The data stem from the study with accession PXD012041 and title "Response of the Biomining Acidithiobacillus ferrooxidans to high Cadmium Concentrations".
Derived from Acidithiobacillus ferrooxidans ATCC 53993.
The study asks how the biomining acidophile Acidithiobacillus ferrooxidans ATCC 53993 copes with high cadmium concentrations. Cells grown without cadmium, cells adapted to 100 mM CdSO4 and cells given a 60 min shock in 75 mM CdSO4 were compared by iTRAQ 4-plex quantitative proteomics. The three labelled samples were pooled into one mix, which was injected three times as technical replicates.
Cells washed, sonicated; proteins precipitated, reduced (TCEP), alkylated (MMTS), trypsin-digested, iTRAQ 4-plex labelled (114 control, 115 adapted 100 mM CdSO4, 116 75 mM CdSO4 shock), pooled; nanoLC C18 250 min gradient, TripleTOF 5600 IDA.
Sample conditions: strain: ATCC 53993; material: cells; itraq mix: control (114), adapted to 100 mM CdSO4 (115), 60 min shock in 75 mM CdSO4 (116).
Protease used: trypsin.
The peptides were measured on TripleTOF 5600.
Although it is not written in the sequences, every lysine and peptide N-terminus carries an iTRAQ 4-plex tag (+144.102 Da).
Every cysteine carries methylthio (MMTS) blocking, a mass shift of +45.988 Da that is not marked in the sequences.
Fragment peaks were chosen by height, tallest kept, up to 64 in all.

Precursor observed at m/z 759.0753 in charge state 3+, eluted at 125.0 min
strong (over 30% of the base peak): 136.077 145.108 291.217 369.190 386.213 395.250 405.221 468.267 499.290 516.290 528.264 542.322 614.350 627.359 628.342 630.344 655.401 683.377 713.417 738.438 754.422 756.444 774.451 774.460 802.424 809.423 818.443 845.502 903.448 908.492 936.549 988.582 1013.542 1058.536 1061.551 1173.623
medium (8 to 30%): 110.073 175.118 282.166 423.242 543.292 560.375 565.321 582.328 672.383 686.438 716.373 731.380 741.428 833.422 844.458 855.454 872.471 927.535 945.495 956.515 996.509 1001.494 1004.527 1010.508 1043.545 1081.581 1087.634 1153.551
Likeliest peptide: HLFITPTM[Oxidation]LGTTATNPMLR (confident, 99%)
Elemental formula: C98[13C]3H167N26[15N]O28S2 | Calculated mass: 2274.1986 Da | Precursor error: +2.4 ppm | Share of listed intensity explained: 32% | Backbone bonds with an ion: 12 of 18 | Observed mass: 2274.204 Da | Order not shown by the fragments: P6-L9, P16-L18
Fragment assignments: y1+ at 175.118, y4+ at 516.290, y5+ at 630.344, y6+ at 731.380, y7+ at 802.424, y9+ at 1004.527, y10+ at 1061.551, b1+ at 282.166, b2+ at 395.250, b3+ at 542.322, b4+ at 655.401, b5+ at 756.444, y10-H2O+ at 1043.545, b5-H2O+ at 738.438, b7-H2O+ at 936.549, Imm-H at 110.073, whole tag at 145.108